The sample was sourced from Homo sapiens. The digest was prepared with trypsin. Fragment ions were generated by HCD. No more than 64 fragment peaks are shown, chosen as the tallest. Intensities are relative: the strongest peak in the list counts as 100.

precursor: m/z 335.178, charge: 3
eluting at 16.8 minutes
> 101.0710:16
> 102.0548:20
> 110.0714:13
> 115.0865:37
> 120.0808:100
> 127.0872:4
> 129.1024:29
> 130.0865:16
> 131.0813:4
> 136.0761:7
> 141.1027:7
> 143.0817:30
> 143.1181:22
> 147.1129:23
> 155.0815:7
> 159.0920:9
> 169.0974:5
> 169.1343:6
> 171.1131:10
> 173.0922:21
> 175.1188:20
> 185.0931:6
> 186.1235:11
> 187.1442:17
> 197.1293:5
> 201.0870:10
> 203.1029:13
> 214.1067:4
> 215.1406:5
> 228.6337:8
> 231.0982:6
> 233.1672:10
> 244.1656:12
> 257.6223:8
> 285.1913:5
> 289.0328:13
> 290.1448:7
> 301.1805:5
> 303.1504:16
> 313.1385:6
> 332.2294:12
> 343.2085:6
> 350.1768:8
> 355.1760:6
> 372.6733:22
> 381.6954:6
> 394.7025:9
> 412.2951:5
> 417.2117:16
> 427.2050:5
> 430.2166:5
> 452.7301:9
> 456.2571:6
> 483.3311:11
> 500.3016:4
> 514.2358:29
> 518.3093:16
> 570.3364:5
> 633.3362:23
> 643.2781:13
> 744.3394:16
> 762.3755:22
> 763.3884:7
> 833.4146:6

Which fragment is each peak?
m/z 147.1129: y1 +K
m/z 332.2294: y2 +K[+57.0215]
m/z 518.3093: y3 +W
m/z 633.3362: y4 +D
m/z 762.3755: y5 +E
m/z 381.6954: y5^2+
m/z 833.4146: y6 +A
m/z 417.2117: y6^2+
m/z 452.7301: y7^2+ +A
m/z 171.1131: b2 +VA
m/z 129.1024: y1-18
m/z 130.0865: y1-17
m/z 500.3016: y3-18
m/z 143.1181: a2
m/z 102.0548: imm E
m/z 159.0920: imm W

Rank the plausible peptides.
VAAEDWK[+57.0215]K 0.90